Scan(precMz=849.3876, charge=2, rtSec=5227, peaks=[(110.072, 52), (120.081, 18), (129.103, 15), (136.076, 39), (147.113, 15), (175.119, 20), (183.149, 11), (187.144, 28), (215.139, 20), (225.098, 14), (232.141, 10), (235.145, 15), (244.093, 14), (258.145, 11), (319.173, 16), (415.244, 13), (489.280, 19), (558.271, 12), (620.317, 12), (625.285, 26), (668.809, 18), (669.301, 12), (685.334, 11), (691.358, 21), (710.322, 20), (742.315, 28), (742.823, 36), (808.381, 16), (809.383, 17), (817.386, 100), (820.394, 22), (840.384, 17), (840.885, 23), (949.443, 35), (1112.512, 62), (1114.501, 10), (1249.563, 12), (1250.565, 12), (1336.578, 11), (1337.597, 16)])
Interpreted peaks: y1 +R = 175.119, y2 +G = 232.141, y3 +S = 319.173, y5 +GL = 489.280, y6 +M = 620.317, y7 +A = 691.358, y8 +E = 820.394, y9 +E = 949.443, y10 +Y = 1112.512, y11 +H = 1249.563, y11(2+) = 625.285, y12(2+) +S = 668.809, y13(2+) +M[+15.9949] = 742.315, b2 +TL = 215.139, y13-CH4SO(2+) = 710.322, b6-CH4SO = 685.334, a2 = 187.144, precursor-CH4SO(2+) = 817.386, precursor-H2O(2+) = 840.384, internal SH = 225.098, internal GLS = 258.145, H immonium = 110.072, Y immonium = 136.076, y13(2+)+i = 742.823, precursor-H2O(2+)+i = 840.885, y11+i = 1250.565
Rank 1: TLM[+15.9949]SHYEEAMGLSGR
Conf.: 0.99
Lower-ranked matches: none
Modified residues: oxidation on M3
Calculated monoisotopic mass: 1696.7549 Da
Precursor error: +3.4 ppm
Intensity explained: 78%
Source protein: NFATC2-interacting protein (NFATC2IP, Q8NCF5)
Residues: 373-387
Organism: Homo sapiens
Neutral mass: 1696.761 Da
Order not shown by the fragments: T1-L2, G11-L12

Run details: The sample originates from Homo sapiens. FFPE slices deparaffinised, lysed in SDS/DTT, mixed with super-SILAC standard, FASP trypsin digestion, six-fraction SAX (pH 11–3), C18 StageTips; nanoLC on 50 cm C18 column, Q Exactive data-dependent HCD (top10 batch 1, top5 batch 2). The sample: material: formalin-fixed paraffin-embedded tumor tissue; clinical group: diffuse large B-cell lymphoma; mixed: patient tumor and super-SILAC cell line standard; extract: tryptic peptides, strong anion exchange fractionation. The protease here was trypsin. Fragmentation by HCD.